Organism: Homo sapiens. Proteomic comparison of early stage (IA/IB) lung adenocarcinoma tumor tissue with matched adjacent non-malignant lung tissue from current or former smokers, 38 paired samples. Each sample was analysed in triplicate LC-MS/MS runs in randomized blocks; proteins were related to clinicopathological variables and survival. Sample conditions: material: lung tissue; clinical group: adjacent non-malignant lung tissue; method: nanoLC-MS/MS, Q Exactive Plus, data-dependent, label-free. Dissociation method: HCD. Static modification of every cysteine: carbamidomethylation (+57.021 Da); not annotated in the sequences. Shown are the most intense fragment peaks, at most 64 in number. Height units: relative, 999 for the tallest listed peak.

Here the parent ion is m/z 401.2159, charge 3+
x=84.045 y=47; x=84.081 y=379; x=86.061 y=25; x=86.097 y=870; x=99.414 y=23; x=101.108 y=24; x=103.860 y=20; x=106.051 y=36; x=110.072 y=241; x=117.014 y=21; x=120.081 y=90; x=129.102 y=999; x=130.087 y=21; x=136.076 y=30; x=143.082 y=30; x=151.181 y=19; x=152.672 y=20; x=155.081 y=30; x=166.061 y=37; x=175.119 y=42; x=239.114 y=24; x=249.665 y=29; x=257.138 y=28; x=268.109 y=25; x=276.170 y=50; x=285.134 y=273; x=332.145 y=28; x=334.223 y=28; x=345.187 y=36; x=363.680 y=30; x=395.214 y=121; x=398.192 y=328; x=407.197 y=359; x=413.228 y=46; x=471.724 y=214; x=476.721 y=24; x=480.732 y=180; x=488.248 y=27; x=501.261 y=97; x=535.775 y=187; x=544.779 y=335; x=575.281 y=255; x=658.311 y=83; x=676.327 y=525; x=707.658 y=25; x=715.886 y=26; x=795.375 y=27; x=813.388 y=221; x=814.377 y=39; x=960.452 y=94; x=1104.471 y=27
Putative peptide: LKFHTSRPES
Conf.: almost certain
Alternatives: none in contention
Modified residues: none
Chemical formula: C53H84N16O16
Monoisotopic mass: 1200.6251 Da
Observed mass: 1200.626 Da
Order taken from the database: P8-E9
Assignments: 84.05: immonium E-H2O | 84.08: immonium K-NH3 | 86.10: immonium L/I | 101.11: immonium K | 106.05: y1+ | 110.07: immonium H | 120.08: immonium F | 239.11: internal-HT | 276.17: internal-KF | 285.13: internal-FH | 332.15: y3+ | 345.19: internal-TSR | 395.21: precursor-H2O+++ | 398.19: y7-H2O++ | 407.20: y7++ | 413.23: internal-KFH | 471.72: y8-H2O++ | 480.73: y8++ | 488.25: y4+ | 535.78: y9-H2O++ | 544.78: y9++ | 575.28: y5+ | 658.31: y6-H2O+ | 676.33: y6+ | 795.38: y7-H2O+ | 813.39: y7+ | 960.45: y8+